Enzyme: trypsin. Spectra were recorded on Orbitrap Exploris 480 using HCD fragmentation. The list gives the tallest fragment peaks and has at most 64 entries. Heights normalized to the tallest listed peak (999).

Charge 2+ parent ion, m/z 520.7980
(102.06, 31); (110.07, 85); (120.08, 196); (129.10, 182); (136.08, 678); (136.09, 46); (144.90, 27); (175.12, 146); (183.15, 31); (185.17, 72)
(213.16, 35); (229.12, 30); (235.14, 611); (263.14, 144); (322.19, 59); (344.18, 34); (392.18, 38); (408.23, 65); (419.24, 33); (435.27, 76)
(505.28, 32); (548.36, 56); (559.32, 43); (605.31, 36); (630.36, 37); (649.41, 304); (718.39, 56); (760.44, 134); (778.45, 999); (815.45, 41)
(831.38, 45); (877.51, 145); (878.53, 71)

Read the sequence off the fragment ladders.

At charge 2+, a precursor m/z of 520.7980 gives a neutral mass of 1039.581 Da.

y fragments, read from the C-terminus, starting with one water and one proton (19.018):
y1 175.12: +156.10 = R
y2 322.19: +147.07 = F
y3 435.27: +113.08 = L/I
y4 548.36: +113.09 = L/I
y5 649.41: +101.05 = T
y6 778.45: +129.04 = E
The whole peptide (MH+) lies 262.14 above the last y ion, matching a gap that may be V + Y (this step gives no order)

Beginning at a proton (1.007), read the b ions from the N-terminus:
b2 263.14: +262.13 = a gap that may be V + Y (this step gives no order)
b3 392.18: +129.04 = E

From these steps alone: [262.13 Da]ETLLFR. L stands for leucine or isoleucine, which have the same mass.

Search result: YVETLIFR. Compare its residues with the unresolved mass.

Gap 262.13 -> YV (262.132)
Peptide mass: 1039.570 Da (calculated).

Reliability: 99%
Ions assigned: 778.45 = y6; 136.08 = immonium Y; 235.14 = a2; 649.41 = y5; 120.08 = immonium F; 175.12 = y1; 263.14 = b2; 760.44 = y6-H2O; 435.27 = y3; 322.19 = y2; 548.36 = y4; 392.18 = b3; 344.18 = ETL internal; 102.06 = immonium E; 229.12 = VE internal